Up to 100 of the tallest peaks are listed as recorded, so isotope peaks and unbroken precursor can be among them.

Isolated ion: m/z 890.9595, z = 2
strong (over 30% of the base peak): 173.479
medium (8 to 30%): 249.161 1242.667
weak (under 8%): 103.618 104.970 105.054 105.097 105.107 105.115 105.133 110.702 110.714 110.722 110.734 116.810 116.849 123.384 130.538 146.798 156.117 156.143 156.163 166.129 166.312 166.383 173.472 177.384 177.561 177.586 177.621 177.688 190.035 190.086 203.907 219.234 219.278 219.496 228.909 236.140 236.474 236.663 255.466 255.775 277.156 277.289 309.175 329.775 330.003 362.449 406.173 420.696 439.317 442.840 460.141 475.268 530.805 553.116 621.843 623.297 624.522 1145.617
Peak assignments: y11+ = 1145.617; y12+ = 1242.667; y12++ = 621.843; b2+ = 277.156; a2+ = 249.161
Ranked matches:
- YIFDPGQQITALTGEK, 0.60
Precursor neutral mass: 1779.904 Da

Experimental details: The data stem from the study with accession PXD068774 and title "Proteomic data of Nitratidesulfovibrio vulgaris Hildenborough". The sample is from Nitratidesulfovibrio vulgaris str. Hildenborough. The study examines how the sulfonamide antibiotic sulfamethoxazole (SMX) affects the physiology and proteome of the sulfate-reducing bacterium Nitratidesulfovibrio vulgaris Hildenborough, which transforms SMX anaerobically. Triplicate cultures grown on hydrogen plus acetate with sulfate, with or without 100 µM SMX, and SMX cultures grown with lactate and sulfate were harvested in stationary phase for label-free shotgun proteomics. Conditions of this sample: strain: Hildenborough DSM 644; material: whole cell pellet; treatment: no sulfamethoxazole; dose: 0 µM; medium: hydrogen, acetate, sulfate; time: day 31, late stationary phase; extract: tryptic digest of crude extract. Proteins were proteolysed with trypsin. The measurements used Orbitrap Fusion as the mass spectrometer and HCD for fragmentation.